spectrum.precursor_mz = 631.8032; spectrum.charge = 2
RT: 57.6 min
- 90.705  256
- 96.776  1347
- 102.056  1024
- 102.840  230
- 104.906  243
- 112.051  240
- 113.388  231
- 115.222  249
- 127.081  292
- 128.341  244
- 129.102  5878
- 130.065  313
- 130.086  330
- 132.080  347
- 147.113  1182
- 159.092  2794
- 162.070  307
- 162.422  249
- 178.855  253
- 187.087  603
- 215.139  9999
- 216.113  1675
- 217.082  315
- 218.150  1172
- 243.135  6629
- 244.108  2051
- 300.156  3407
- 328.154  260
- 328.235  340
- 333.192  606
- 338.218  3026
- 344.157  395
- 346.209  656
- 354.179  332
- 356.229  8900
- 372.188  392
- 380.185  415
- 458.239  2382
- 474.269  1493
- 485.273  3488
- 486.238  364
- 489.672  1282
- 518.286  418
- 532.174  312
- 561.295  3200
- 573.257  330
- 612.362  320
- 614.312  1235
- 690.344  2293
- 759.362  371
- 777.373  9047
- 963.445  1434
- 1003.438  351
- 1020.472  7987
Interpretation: LEGWSESGAQAK
Probability: 99%
Mods: none; Calculated monoisotopic mass: 1261.5939 Da; Mass error: -1.6 ppm; Bond coverage: 9 of 11; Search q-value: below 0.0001; Organism: Escherichia coli; Residues whose order the peaks leave open: L1-E2, G8-A9
Fragment matches: 102.056 [immonium E], 129.102 [y1-18], 130.086 [y1-17], 147.113 [y1], 159.092 [immonium W], 215.139 [a2], 216.113 [internal GW-28], 217.082 [internal SE], 218.150 [y2], 243.135 [b2], 244.108 [internal GW], 300.156 [b3], 344.157 [internal SGAQ], 346.209 [y3], 380.185 [y8-18(2+)], 458.239 [a4], 474.269 [y5], 486.238 [b4], 561.295 [y6], 573.257 [b5], 690.344 [y7], 759.362 [y8-18], 777.373 [y8], 963.445 [y9], 1003.438 [y10-17], 1020.472 [y10]

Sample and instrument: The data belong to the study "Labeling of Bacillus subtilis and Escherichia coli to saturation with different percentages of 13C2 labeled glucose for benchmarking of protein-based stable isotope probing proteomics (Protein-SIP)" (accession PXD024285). Species in the dataset: Escherichia coli and Bacillus subtilis subsp. subtilis 6051-HGW. The sample: strain: K12; material: cells; medium: M9 minimal medium with glucose; treatment: glucose-2-13C labeling; dose: 0% 13C2 glucose (natural abundance). The peptides come from proteins digested with trypsin. These are HCD spectra acquired on Q Exactive Plus.